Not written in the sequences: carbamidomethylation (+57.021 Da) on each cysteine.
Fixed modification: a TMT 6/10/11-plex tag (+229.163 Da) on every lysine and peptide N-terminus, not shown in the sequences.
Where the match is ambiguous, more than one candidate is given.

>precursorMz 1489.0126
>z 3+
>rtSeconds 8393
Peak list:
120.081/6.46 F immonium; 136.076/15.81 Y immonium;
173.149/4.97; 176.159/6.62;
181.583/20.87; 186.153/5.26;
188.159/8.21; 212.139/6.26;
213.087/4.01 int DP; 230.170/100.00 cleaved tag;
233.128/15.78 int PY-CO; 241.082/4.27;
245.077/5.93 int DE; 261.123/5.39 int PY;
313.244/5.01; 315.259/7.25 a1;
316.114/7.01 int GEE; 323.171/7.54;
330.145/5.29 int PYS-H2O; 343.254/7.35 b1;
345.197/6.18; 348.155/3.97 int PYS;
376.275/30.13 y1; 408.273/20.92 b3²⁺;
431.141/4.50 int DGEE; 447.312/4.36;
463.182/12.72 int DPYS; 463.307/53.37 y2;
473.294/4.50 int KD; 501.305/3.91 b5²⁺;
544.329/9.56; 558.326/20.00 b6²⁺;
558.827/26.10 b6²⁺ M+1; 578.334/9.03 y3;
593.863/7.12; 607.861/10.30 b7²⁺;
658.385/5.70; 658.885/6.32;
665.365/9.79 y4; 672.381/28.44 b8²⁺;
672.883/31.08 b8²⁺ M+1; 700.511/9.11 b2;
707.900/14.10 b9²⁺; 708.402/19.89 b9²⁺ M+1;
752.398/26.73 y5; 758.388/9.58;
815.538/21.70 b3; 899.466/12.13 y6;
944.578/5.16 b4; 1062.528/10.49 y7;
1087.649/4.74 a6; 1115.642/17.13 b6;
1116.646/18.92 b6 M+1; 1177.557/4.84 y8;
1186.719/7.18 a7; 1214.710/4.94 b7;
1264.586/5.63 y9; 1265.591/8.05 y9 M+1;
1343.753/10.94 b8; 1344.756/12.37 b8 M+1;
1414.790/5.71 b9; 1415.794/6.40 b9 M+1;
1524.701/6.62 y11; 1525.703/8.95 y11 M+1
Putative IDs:
1. LKDEGNVEALTDDGEEGS(+79.97)IDEADPYSDYFSSDSK - tentative
2. LKDEGNVEALT(+79.97)DDGEEGSIDEADPYSDYFSSDSK - tentative
Too few site-determining ions to place the modification firmly.
Taxon: Plasmodium falciparum; Observed mass: 4464.016 Da

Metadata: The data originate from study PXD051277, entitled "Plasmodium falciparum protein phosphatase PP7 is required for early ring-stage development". Derived from Plasmodium falciparum 3D7. Recorded for this sample: strain: 3D7 DiCre PP7-HA:loxP; material: schizonts (saponin-lysed parasite pellet); medium: RPMI 1640 with Albumax II in human erythrocytes; extract: SMOAC phosphopeptide enrichment, basic reversed-phase fractionation; tmt channels: vehicle (DMSO) vs rapamycin-induced PP7 disruption, 5 each; fraction: fraction 4. The enzyme used for digestion was trypsin. For these measurements the instrument was Orbitrap Eclipse and fragmentation was done by HCD.